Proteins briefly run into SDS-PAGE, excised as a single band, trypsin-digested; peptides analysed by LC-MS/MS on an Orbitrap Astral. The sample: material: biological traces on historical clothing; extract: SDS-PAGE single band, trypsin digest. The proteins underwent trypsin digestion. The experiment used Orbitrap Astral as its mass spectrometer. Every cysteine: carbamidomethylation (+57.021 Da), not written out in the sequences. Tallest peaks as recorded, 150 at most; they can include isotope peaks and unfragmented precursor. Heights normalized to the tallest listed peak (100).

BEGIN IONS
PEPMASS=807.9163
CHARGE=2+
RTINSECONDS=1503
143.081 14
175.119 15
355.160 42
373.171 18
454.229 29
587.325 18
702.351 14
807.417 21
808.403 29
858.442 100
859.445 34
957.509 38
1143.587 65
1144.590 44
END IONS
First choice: AAETVWVGVDNQGLR [firm]
PTMs: none | Bonds covered: 8 of 14 | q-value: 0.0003 | Neutral mass: 1613.818 Da | Order not shown by the fragments: E3-T4, G8-V9, N11-L14
Matched peaks: 143.08 b2; 175.12 y1; 355.16 b4-H2O; 373.17 b4; 454.23 b5-H2O; 587.33 y5; 702.35 y6; 858.44 y8; 859.45 y8 isotope; 957.51 y9; 1143.59 y10; 1144.59 y10 isotope